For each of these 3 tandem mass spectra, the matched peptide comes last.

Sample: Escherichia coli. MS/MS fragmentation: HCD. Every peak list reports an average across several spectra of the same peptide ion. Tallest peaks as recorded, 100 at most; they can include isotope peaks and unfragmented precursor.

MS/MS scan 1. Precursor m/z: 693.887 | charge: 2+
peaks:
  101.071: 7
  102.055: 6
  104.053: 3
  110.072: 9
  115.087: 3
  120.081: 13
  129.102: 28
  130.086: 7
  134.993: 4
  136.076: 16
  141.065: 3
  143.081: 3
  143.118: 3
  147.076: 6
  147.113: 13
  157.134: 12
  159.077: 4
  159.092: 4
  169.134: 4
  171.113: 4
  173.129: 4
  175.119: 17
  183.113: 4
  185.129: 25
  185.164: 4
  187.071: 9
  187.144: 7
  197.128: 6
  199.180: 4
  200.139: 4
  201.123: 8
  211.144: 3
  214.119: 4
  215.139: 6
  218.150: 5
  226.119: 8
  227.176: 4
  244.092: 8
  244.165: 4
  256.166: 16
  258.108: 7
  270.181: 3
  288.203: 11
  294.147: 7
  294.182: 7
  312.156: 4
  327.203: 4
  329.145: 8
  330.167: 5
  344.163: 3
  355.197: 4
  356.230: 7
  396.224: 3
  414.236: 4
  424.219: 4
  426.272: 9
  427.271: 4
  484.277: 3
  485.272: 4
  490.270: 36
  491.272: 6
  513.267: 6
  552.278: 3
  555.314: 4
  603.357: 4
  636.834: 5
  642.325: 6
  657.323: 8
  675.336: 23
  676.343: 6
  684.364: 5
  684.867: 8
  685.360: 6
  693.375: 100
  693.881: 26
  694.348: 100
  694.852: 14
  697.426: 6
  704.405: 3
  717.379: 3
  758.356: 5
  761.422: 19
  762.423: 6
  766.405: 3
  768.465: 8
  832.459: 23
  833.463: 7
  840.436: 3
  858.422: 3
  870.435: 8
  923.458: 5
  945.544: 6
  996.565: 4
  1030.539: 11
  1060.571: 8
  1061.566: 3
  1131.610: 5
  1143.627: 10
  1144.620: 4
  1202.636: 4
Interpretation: IAAADIAGTLPVM[+15.9949]K (very strong)
Elemental formula: C61H107N15O19S
Calculated monoisotopic mass: 1385.7588 Da
Share of listed intensity explained: 36%
Bonds covered: 11 of 13
Ion assignments:
  104.05 imm M
  129.10 y1-H2O
  130.09 y1-NH3
  147.11 y1
  157.13 a2
  185.13 b2
  214.12 int. AAA
  256.17 b3
  258.11 int. AAD
  294.15 y2
  327.20 b4
  329.15 int. AAAD
  344.16 int. PVM[+15.9949]
  424.22 b5-H2O
  426.27 y4-CH4SO
  427.27 y4-CH4SO iso1
  490.27 y4
  491.27 y4 iso1
  555.31 b6
  603.36 y5
  693.88 precursor++
  697.43 y7-CH4SO
  704.41 y6
  761.42 y7
  762.42 y7 iso1
  766.41 b9-H2O
  768.47 y8-CH4SO
  832.46 y8
  833.46 y8 iso1
  945.54 y9
  996.57 y10-CH4SO
  1060.57 y10
  1061.57 y10 iso1
  1131.61 y11
  1202.64 y12

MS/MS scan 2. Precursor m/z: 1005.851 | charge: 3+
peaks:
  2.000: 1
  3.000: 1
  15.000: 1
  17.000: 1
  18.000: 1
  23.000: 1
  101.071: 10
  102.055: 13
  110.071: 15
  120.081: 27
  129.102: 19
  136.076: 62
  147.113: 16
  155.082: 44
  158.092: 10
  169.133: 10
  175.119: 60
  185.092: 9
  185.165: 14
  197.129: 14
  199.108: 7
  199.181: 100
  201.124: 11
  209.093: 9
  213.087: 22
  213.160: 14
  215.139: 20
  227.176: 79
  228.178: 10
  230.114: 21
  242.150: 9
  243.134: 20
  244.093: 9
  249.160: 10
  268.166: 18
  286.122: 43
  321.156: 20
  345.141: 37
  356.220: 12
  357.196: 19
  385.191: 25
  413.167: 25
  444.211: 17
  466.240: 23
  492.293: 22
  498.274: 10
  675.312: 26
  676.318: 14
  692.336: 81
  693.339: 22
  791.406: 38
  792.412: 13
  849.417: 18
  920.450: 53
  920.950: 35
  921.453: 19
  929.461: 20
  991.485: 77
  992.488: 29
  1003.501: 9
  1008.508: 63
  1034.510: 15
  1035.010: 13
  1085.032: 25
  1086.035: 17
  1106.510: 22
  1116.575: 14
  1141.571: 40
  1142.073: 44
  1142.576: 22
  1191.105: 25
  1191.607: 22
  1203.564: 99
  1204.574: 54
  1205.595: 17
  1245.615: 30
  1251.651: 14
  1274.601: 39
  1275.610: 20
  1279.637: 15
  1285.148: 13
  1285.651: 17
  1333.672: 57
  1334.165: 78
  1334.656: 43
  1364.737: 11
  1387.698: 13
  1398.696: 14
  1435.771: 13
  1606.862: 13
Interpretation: ILEPGM[+15.9949]VLTVEPGLYIAPDAEVPEQYR (strong)
Elemental formula: C137H215N31O43S
Calculated monoisotopic mass: 3014.5311 Da
Share of listed intensity explained: 55%
Bonds covered: 12 of 26
Ion assignments:
  101.07 imm Q
  102.06 imm E
  136.08 imm Y
  155.08 int. PG
  158.09 y1-NH3
  169.13 int. VP-CO
  175.12 y1
  185.09 int. PD-CO
  185.17 int. VL-CO
  197.13 int. VP
  199.18 a2
  201.12 int. TV
  213.09 int. PD
  213.16 int. VL
  215.14 int. LT
  227.18 b2
  228.18 b2 iso1
  243.13 int. LE
  268.17 int. PGL
  321.16 y2-NH3
  356.22 b3
  413.17 int. PDAE
  466.24 y3
  675.31 y5-NH3
  676.32 y5-NH3 iso1
  692.34 y5
  693.34 y5 iso1
  791.41 y6
  792.41 y6 iso1
  920.45 y7
  921.45 y7 iso1
  991.49 y8
  992.49 y8 iso1
  1106.51 y9
  1203.56 y10
  1204.57 y10 iso1
  1205.60 y10 iso2
  1274.60 y11
  1275.61 y11 iso1
  1387.70 y12

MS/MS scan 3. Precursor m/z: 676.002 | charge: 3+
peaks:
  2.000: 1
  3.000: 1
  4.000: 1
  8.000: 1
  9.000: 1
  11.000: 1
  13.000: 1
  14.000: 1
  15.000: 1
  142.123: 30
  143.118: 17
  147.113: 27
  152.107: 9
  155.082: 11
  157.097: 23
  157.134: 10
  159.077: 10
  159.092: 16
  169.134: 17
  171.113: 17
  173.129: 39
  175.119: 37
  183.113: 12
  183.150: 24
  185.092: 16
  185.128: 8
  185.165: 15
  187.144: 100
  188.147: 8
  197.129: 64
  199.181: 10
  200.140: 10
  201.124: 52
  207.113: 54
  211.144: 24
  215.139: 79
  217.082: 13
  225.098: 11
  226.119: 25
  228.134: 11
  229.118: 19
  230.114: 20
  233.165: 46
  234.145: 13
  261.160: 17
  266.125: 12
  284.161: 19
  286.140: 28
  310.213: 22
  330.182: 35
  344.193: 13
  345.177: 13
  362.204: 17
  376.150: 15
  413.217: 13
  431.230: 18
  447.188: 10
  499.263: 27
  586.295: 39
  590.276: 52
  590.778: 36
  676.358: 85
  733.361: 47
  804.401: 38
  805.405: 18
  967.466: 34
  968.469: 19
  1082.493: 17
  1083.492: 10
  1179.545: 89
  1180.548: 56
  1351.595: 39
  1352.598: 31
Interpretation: ITLSFIGDPDYAFSHQSK (very strong)
Elemental formula: C93H136N22O29
Calculated monoisotopic mass: 2024.9844 Da
Share of listed intensity explained: 67%
Bonds covered: 12 of 17
Ion assignments:
  143.12 int. IG-CO
  147.11 y1
  171.11 int. IG
  173.13 int. LS-CO
  183.11 int. LS-H2O
  187.14 a2
  188.15 a2 iso1
  197.13 b2-H2O
  201.12 int. LS
  215.14 b2
  225.10 int. SH
  233.17 int. FI-CO
  234.15 y2
  261.16 int. FI
  266.13 int. HQ
  286.14 int. IGD
  310.21 b3-H2O
  344.19 y3-H2O
  345.18 y3-NH3
  362.20 y3
  376.15 int. PDY
  447.19 int. PDYA
  499.26 y4
  586.30 y5
  590.28 y10++
  590.78 y10++ iso1
  733.36 y6
  804.40 y7
  805.41 y7 iso1
  967.47 y8
  968.47 y8 iso1
  1082.49 y9
  1083.49 y9 iso1
  1179.55 y10
  1180.55 y10 iso1
  1351.60 y12
  1352.60 y12 iso1